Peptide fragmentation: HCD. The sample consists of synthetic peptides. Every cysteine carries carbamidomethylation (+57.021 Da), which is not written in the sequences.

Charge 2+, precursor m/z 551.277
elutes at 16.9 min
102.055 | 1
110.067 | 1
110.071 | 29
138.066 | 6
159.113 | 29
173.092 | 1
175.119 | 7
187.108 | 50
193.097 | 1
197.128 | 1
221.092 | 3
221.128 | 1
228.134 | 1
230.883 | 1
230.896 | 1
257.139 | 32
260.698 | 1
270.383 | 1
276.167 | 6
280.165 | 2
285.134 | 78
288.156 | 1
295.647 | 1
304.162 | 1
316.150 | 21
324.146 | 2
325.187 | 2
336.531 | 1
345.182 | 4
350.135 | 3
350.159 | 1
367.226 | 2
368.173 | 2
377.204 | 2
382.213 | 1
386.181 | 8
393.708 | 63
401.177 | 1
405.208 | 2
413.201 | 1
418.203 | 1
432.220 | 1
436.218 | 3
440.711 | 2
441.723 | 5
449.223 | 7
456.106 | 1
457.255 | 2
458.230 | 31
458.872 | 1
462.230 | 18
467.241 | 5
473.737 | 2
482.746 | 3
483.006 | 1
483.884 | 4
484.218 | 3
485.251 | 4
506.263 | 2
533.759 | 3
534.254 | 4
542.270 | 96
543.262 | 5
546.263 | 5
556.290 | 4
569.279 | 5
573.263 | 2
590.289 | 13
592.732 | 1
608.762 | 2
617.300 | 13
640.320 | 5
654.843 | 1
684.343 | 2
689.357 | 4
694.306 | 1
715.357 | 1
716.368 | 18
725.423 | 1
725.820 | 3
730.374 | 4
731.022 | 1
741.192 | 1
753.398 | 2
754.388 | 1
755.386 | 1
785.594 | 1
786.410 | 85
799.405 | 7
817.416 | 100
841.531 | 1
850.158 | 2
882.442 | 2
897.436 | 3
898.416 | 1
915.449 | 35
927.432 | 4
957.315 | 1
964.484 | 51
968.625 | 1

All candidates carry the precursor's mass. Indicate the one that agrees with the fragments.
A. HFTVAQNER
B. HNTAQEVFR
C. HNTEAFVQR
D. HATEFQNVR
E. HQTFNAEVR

Candidate A, HFTVAQNER.

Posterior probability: 99%
Annotation:
Imm-E	102.055
Imm-H	110.071
y1	175.119
a2	257.139
b2	285.134
y2	304.162
b3-H2O	368.173
b3	386.181
y3-NH3	401.177
y3	418.203
a4	457.255
b4-H2O	467.241
y8-H2O++	473.737
y8++	482.746
b4	485.251
precursor-H2O++	542.270
y4	546.263
b5	556.290
y5	617.300
b6	684.343
y6	716.368
y7-H2O	799.405
y7	817.416
b8	927.432
y8	964.484